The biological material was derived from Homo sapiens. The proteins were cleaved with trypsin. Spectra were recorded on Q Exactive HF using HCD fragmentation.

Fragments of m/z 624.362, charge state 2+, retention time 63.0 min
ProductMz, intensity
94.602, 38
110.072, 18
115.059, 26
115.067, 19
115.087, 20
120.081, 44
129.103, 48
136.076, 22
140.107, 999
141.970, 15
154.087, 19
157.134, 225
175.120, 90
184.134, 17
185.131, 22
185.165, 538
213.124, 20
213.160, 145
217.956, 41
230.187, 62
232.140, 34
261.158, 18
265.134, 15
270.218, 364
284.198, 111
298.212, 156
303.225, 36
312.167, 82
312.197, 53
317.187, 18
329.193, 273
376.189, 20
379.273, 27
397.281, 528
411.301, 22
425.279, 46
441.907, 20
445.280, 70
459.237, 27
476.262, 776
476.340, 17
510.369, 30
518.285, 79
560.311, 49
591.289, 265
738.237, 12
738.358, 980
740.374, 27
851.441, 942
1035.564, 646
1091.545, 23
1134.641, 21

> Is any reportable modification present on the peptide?
The answer is yes: propionylation on K3.

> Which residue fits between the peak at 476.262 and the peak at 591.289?
The residue mass of aspartate (D) is 115.027, which matches the gap of 115.027.

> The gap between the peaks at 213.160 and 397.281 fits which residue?
For a gap of 184.121, the match is lysine (K) with propionylation, with residue mass 184.121.

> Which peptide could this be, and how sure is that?
1. LVK[+56.0262]LFDFPGR [fairly confident, 90%]

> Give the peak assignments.
y6 738.358
y7 851.441
y4 476.262
y8 1035.564
a2 185.165
b3 397.281
int(K[+56.0262]L-CO) 270.218
y3 329.193
y5 591.289
int(K[+56.0262]L) 298.212
b2 213.160
int(VK[+56.0262]) 284.198
y1 175.120
y3-NH3 312.167
y8^2 518.285
int(K[+56.0262]LF) 445.280
int(K[+56.0262]LFD) 560.311
imm(F) 120.081
y2 232.140
b4 510.369
y4-NH3 459.237
b3-H2O 379.273
y9 1134.641
int(LFD) 376.189
int(LF) 261.158

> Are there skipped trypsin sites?
Missed cleavages: none.